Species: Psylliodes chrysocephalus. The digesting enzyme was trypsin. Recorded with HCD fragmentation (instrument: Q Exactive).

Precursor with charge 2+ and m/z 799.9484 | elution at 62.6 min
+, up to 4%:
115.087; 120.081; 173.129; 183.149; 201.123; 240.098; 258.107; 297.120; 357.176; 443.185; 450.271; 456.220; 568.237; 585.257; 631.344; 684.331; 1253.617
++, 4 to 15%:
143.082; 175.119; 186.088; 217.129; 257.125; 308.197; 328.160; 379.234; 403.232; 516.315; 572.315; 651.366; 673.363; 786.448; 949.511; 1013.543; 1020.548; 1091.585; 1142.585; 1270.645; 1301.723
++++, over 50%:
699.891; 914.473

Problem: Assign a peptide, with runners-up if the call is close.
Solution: SIPPLAAYLTPQATR
Conf.: 99%
Also possible: none close

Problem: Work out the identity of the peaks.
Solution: y1 at 175.119; y5 at 572.315; y6 at 673.363; y7 at 786.448; y8 at 949.511; y9 at 1020.548; y10 at 1091.585; y12 at 1301.723; y12^2+ at 651.366; y13^2+ at 699.891; b2 at 201.123; a2 at 173.129; IPP internal at 308.197; PPLA internal at 379.234; PPLAA internal at 450.271
Probable co-eluting peptide: AAGQQEVPWDILDR [z=2] - b2 at 143.082; b4 at 328.160; y3 at 403.232; b5 at 456.220; y4 at 516.315; y5 at 631.344; b7 at 684.331; y7 at 914.473; y8 at 1013.543; y9 at 1142.585; y10 at 1270.645